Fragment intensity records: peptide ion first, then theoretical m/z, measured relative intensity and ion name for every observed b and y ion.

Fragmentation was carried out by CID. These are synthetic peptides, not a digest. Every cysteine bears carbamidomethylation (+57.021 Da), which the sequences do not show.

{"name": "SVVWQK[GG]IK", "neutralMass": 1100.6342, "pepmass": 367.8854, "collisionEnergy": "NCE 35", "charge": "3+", "data": [[147.113, 20, "y1"], [187.108, 200, "b2"], [251.671, 30, "y3++"], [260.197, 50, "y2"], [286.176, 100, "b3"], [315.700, 10, "y4++"], [408.740, 140, "y5++"], [421.730, 70, "b6++"], [458.274, 999, "y6++"], [472.255, 10, "b4"], [478.272, 10, "b7++"], [502.335, 60, "y3"], [507.808, 20, "y7++"], [630.393, 70, "y4"]]}

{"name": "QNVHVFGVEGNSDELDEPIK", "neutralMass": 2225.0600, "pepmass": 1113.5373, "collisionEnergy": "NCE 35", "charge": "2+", "data": [[357.250, 105, "y3"], [486.292, 736, "y4"], [578.305, 210, "b5"], [601.319, 158, "y5"], [634.805, 105, "b12++"], [673.310, 53, "y12++"], [714.403, 158, "y6"], [722.844, 105, "y13++"], [725.373, 210, "b6"], [751.354, 53, "y14++"], [782.394, 53, "b7"], [813.381, 105, "b15++"], [843.446, 631, "y7"], [874.423, 105, "y16++"], [881.463, 315, "b8"], [935.416, 53, "b17++"], [942.952, 526, "y17++"], [958.473, 158, "y8"], [983.943, 210, "b18++"], [992.487, 421, "y18++"], [1010.505, 158, "b9"], [1040.484, 315, "b19++"], [1045.505, 158, "y9"], [1049.508, 473, "y19++"], [1067.527, 158, "b10"], [1159.548, 158, "y10"], [1181.570, 53, "b11"], [1216.569, 631, "y11"], [1268.602, 53, "b12"], [1345.612, 736, "y12"], [1383.629, 105, "b13"], [1444.680, 158, "y13"], [1501.702, 579, "y14"], [1648.770, 999, "y15"], [1740.782, 158, "b16"], [1747.839, 263, "y16"], [1884.897, 105, "y17"]]}

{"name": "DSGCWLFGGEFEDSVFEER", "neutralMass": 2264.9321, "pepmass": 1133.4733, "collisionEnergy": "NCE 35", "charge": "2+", "data": [[420.118, 28, "b4"], [433.204, 55, "y3"], [579.259, 69, "y9++"], [580.273, 194, "y4"], [606.198, 83, "b5"], [679.341, 139, "y5"], [700.802, 55, "y12++"], [719.282, 222, "b6"], [766.373, 153, "y6"], [774.336, 83, "y13++"], [830.878, 42, "y14++"], [866.350, 291, "b7"], [881.400, 208, "y7"], [923.372, 83, "b8"], [923.918, 83, "y15++"], [980.393, 97, "b9"], [1003.933, 55, "y16++"], [1010.443, 291, "y8"], [1032.444, 139, "y17++"], [1075.960, 166, "y18++"], [1109.436, 222, "b10"], [1157.511, 361, "y9"], [1256.504, 125, "b11"], [1286.554, 125, "y10"], [1343.575, 319, "y11"], [1385.547, 139, "b12"], [1400.596, 999, "y12"], [1500.574, 69, "b13"], [1547.665, 819, "y13"], [1587.606, 305, "b14"], [1660.749, 278, "y14"], [1686.674, 153, "b15"], [1833.742, 42, "b16"], [1846.828, 55, "y15"], [1962.785, 69, "b17"]]}

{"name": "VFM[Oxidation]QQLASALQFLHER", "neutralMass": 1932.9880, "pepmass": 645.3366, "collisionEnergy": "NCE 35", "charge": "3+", "data": [[247.144, 40, "b2"], [304.162, 10, "y2"], [394.180, 50, "b3"], [441.220, 40, "y3"], [522.238, 20, "b4"], [550.796, 50, "y9++"], [554.305, 30, "y4"], [586.315, 100, "y10++"], [701.373, 40, "y5"], [706.886, 90, "y12++"], [763.381, 100, "b6"], [770.915, 430, "y13++"], [829.432, 40, "y6"], [844.433, 999, "y14++"], [917.967, 80, "y15++"], [942.516, 10, "y7"], [1013.553, 20, "y8"], [1100.585, 20, "y9"], [1105.571, 20, "b10"]]}

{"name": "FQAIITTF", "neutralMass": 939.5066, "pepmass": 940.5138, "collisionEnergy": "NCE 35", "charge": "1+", "data": [[276.134, 110, "b2"], [347.171, 209, "b3"], [368.182, 33, "y3"], [460.255, 560, "b4"], [481.266, 77, "y4"], [573.340, 779, "b5"], [594.350, 77, "y5"], [665.387, 99, "y6"], [674.387, 549, "b6"], [775.435, 999, "b7"], [793.445, 33, "y7"]]}

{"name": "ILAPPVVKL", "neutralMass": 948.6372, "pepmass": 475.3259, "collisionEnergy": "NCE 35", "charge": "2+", "data": [[227.175, 470, "b2"], [260.197, 50, "y2"], [298.213, 220, "b3"], [326.723, 70, "y6++"], [359.265, 20, "y3"], [362.242, 110, "y7++"], [409.779, 20, "b8++"], [418.784, 20, "y8++"], [555.386, 30, "y5"], [591.386, 20, "b6"], [652.439, 500, "y6"], [690.455, 70, "b7"], [723.476, 999, "y7"], [818.550, 10, "b8"], [836.560, 40, "y8"]]}